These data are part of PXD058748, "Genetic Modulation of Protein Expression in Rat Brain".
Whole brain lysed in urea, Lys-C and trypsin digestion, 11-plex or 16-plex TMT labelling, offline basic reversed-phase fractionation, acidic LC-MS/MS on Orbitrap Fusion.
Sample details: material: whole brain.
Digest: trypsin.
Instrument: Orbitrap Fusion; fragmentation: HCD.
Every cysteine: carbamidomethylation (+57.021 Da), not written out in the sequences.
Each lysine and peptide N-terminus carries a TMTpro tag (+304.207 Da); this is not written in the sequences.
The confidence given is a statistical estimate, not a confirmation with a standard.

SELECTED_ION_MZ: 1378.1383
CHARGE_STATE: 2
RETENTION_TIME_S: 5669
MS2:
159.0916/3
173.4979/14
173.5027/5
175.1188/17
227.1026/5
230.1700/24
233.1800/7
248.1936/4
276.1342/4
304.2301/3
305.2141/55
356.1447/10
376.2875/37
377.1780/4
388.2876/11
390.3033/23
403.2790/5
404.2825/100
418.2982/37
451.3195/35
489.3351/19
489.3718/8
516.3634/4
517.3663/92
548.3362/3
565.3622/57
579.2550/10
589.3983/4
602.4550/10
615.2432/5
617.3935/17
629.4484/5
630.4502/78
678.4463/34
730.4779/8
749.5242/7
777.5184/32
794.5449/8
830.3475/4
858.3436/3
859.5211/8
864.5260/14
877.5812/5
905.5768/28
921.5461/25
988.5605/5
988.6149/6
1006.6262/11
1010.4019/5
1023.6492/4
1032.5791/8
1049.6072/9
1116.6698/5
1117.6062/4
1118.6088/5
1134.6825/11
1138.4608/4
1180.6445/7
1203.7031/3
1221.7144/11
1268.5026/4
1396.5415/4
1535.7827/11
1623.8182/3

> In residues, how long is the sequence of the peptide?
The peptide is 21 residues long.

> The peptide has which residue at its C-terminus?
Arginine, symbol R.

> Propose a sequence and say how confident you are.
IAQLEEELEEEQGNMEAMSDR - 99%

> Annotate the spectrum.
305.21 cleaved tag, 418.30 b1, 390.30 a1, 489.34 b2, 617.39 b3, 175.12 y1, 579.26 y5, 859.52 b5, 730.48 b4, 988.56 b6, 1010.40 y9, 1118.61 b7 isotope, 1138.46 y10, 589.40 a3, 1117.61 b7, 377.18 y3, 1396.54 y12

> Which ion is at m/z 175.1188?
m/z 175.1188, ion y1, the last residue (R), charge 1+.

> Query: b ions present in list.
b1, b2, b3, b4, b5, b6 and b7.

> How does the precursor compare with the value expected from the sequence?
The m/z calculates to 1378.1397, so the error is -1.0 ppm.